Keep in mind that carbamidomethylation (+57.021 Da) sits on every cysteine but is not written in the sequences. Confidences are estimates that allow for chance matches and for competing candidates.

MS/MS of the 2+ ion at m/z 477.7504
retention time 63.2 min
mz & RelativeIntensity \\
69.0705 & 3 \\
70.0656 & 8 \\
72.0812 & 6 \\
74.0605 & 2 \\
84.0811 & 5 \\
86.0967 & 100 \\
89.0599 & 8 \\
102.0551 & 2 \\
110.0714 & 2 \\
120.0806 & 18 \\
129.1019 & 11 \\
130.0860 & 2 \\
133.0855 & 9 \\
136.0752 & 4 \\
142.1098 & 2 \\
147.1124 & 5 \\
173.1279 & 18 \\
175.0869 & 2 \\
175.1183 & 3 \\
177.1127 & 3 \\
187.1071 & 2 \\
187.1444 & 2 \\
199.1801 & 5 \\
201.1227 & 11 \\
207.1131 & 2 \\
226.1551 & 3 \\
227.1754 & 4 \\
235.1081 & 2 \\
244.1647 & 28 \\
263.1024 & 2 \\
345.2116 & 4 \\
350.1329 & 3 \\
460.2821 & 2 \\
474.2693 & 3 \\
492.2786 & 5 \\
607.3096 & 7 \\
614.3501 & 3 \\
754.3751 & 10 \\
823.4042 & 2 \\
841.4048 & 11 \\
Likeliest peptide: ISFDFTPK
Reliability: 0.99
Modified residues: none
Calculated mass: 953.4858 Da
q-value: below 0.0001
From protein: MD-2-related lipid-recognition domain-containing protein (A0A7M7TA07)
Location: 68-75
Protein's organism: Nasonia vitripennis
Neutral mass: 953.486 Da
Matched peaks: y1 147.1124; y2 244.1647; y3 345.2116; y4 492.2786; y5 607.3096; y6 754.3751; y7 841.4048; b2 201.1227; y1-H2O 129.1019; y1-NH3 130.0860; y2-H2O 226.1551; y4-H2O 474.2693; a2 173.1279; int(SF-CO) 207.1131; int(SF) 235.1081; int(FD) 263.1024; int(SFD) 350.1329; immonium P 70.0656; immonium T 74.0605; immonium K-NH3 84.0811; immonium L/I 86.0967; immonium F 120.0806

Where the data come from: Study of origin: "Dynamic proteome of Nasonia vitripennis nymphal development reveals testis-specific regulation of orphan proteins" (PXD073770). Sample source (organism): Nasonia vitripennis. The proteins underwent trypsin digestion. The mass spectrometer used for acquisition was Q Exactive HF.